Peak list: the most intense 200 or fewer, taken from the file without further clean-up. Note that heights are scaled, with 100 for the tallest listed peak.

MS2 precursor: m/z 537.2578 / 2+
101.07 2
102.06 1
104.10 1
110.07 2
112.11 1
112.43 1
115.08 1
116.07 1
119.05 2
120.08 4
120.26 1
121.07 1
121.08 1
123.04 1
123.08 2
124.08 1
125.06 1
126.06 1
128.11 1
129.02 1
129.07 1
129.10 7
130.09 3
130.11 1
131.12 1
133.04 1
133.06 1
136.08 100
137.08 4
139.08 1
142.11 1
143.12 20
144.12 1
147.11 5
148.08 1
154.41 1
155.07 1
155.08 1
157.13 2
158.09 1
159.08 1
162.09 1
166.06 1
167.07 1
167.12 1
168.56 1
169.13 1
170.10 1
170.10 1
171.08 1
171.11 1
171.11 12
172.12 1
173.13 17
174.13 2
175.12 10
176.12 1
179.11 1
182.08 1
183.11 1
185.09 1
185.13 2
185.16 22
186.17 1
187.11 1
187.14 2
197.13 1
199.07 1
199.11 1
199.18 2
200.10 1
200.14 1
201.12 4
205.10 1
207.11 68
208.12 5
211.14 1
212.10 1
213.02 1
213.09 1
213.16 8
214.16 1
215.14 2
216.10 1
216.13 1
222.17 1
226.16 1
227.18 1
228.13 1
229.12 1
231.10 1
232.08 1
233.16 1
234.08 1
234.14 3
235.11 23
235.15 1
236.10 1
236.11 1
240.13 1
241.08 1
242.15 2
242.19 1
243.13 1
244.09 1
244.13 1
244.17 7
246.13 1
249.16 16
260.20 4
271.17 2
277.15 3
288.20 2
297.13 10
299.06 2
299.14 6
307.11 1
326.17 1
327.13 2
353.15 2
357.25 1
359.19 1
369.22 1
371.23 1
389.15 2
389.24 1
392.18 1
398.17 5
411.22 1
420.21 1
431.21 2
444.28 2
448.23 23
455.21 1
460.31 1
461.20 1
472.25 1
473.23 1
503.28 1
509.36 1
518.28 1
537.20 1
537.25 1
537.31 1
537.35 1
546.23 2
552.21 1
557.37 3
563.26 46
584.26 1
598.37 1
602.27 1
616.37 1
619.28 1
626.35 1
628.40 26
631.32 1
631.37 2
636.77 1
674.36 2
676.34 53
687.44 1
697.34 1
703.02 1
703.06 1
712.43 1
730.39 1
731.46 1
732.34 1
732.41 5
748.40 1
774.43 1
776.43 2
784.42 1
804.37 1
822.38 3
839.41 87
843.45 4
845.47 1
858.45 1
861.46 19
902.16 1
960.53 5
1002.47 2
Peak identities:
  133.04 immonium C(cam)
  136.08 immonium Y
  137.08 immonium Y M+1
  158.09 y1-NH3
  175.12 y1
  176.12 y1 M+1
  201.12 internal ID-CO
  207.11 a2
  208.12 a2 M+1
  229.12 internal ID
  235.11 b2
  236.11 b2 M+1
  249.16 internal YI-CO
  271.17 y2-NH3
  277.15 internal YI
  288.20 y2
  299.14 internal YY-CO
  327.13 internal YY
  389.15 internal IDC[Carbamidomethyl]
  392.18 internal YID
  398.17 b3
  420.21 y6(2+)
  431.21 y3-NH3
  448.23 y3
  546.23 y4-NH3
  552.21 internal YIDC[Carbamidomethyl]
  563.26 y4
  676.34 y5
  822.38 y6-NH3
  839.41 y6
  1002.47 y7
Sequence: AYYIDC[Carbamidomethyl]IR - 99%
Elemental formula: C48H72N12O14S
Monoisotopic mass: 1072.5012 Da
Bond coverage: 7 of 7
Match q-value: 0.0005
Taxon: Homo sapiens
Observed mass: 1072.501 Da
Termini: one end was not made by the enzyme

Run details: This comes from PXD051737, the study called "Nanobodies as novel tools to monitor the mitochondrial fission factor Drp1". Biological source: Homo sapiens. Recorded for this sample: strain: U2OS; material: cell lysate pull-down (bound fraction); extract: nanotrap immunoprecipitation. Digestion: trypsin. Recorded on Q Exactive HF. The software merged each recognised isotope cluster into one peak at charge 1.